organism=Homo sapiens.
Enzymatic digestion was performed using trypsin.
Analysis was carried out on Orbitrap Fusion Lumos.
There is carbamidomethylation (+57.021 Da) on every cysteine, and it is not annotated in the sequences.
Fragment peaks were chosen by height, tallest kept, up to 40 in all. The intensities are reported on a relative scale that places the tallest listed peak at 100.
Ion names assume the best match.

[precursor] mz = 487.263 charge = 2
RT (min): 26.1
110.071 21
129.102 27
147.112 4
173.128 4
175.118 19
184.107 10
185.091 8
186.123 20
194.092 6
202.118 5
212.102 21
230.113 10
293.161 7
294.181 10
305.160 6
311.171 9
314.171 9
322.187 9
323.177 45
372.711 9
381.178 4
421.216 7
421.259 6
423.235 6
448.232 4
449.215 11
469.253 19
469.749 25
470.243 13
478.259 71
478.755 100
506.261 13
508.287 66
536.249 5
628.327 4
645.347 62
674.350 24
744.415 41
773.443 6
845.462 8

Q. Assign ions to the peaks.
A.
175.118: y1 +R
322.187: y2 +F
421.259: y3 +V
508.287: y4 +S
645.347: y5 +H
323.177: y5²⁺
744.415: y6 +V
372.711: y6²⁺
845.462: y7 +T
423.235: y7²⁺
230.113: b2 +QT
305.160: y2-NH3
314.171: y5-H2O²⁺
212.102: b2-H2O
311.171: b3-H2O
448.232: b4-H2O
449.215: b4-NH3
536.249: b5-NH3
202.118: a2
478.259: precursor-H2O²⁺
478.755: precursor-NH3²⁺
110.071: immonium H

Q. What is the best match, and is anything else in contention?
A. QTVHSVFR (99%)